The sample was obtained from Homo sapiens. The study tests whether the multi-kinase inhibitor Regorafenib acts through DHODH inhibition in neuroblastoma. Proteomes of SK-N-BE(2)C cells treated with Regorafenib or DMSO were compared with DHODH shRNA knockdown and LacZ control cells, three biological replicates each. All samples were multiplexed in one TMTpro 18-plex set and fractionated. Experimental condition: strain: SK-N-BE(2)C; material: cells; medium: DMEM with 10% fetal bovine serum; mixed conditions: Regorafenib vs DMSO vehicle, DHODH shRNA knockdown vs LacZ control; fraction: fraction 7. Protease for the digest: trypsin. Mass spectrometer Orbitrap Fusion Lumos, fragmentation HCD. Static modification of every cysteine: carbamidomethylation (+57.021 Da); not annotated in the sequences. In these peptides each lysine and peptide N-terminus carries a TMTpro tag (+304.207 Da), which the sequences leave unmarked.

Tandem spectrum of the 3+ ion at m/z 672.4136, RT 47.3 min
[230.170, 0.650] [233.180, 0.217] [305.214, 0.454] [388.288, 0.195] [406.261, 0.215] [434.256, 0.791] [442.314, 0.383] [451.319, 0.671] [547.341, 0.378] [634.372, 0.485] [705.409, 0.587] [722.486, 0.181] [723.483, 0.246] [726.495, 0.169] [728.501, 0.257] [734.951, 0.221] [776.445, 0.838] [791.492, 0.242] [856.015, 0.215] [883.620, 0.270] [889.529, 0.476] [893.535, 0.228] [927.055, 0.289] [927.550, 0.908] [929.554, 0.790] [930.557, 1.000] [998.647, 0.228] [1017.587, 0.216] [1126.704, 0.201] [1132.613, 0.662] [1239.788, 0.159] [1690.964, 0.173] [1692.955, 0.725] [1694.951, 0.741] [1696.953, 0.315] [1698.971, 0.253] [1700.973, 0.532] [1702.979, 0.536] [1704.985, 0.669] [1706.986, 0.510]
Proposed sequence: ELSAALQDKK
Assignment confidence: 0.99
Alternatives: none
PTMs: only the fixed ones; Mass error: -2.7 ppm; Cleavages seen: 9 of 9; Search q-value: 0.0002; Species: Homo sapiens; Observed mass: 2014.219 Da
Fragment ions: 305.214 [intact tag] | 406.261 [a1] | 434.256 [b1] | 442.314 [y2 2+] | 451.319 [y1] | 547.341 [b2] | 634.372 [b3] | 705.409 [b4] | 734.951 [y8 2+] | 776.445 [b5] | 791.492 [y9 2+] | 883.620 [y2] | 889.529 [b6] | 998.647 [y3] | 1017.587 [b7] | 1126.704 [y4] | 1132.613 [b8] | 1239.788 [y5]